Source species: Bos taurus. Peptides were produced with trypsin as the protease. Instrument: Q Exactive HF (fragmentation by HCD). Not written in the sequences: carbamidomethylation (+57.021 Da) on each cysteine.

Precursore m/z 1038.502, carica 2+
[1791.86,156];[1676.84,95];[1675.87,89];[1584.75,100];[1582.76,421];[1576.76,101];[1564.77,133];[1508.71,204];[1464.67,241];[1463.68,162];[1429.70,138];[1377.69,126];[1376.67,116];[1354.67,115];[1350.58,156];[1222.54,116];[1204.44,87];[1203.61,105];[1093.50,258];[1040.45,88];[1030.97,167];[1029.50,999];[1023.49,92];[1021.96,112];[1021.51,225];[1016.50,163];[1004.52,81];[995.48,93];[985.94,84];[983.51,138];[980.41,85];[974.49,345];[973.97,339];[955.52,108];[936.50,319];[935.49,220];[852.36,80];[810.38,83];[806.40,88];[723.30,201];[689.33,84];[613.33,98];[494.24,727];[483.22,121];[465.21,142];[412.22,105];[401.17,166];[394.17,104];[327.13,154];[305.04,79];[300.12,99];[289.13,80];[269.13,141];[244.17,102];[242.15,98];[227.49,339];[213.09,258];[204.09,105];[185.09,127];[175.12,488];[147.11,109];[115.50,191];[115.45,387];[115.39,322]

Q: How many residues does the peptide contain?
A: 17 residues in total.

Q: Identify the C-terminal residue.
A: Arginine, written R.

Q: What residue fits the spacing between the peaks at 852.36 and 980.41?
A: Spacing 128.05 -> glutamine (Q), residue mass 128.06.

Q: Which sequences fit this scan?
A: ERDVILQELQENDTSMR
Confidence: 0.99

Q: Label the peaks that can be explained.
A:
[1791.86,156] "?";[1676.84,95] "?";[1675.87,89] "?";[1584.75,100] "?";[1582.76,421] "b13+";[1576.76,101] "y13+";[1564.77,133] "b13-H2O+";[1508.71,204] "?";[1464.67,241] "y12+ isotope";[1463.68,162] "y12+";[1429.70,138] "?";[1377.69,126] "?";[1376.67,116] "?";[1354.67,115] "?";[1350.58,156] "y11+";[1222.54,116] "y10+";[1204.44,87] "?";[1203.61,105] "?";[1093.50,258] "y9+";[1040.45,88] "?";[1030.97,167] "?";[1029.50,999] "precursor-H2O++";[1023.49,92] "?";[1021.96,112] "?";[1021.51,225] "?";[1016.50,163] "?";[1004.52,81] "?";[995.48,93] "?";[985.94,84] "?";[983.51,138] "b8+";[980.41,85] "y8+";[974.49,345] "?";[973.97,339] "y16++";[955.52,108] "a8+";[936.50,319] "?";[935.49,220] "?";[852.36,80] "y7+";[810.38,83] "?";[806.40,88] "?";[723.30,201] "y6+";[689.33,84] "?";[613.33,98] "b5+";[494.24,727] "y4+";[483.22,121] "b4-NH3+";[465.21,142] "?";[412.22,105] "?";[401.17,166] "b3+";[394.17,104] "?";[327.13,154] "?";[305.04,79] "?";[300.12,99] "?";[289.13,80] "y2-NH3+";[269.13,141] "b2-NH3+";[244.17,102] "?";[242.15,98] "int(LQ)";[227.49,339] "?";[213.09,258] "?";[204.09,105] "?";[185.09,127] "?";[175.12,488] "y1+";[147.11,109] "?";[115.50,191] "?";[115.45,387] "?";[115.39,322] "?"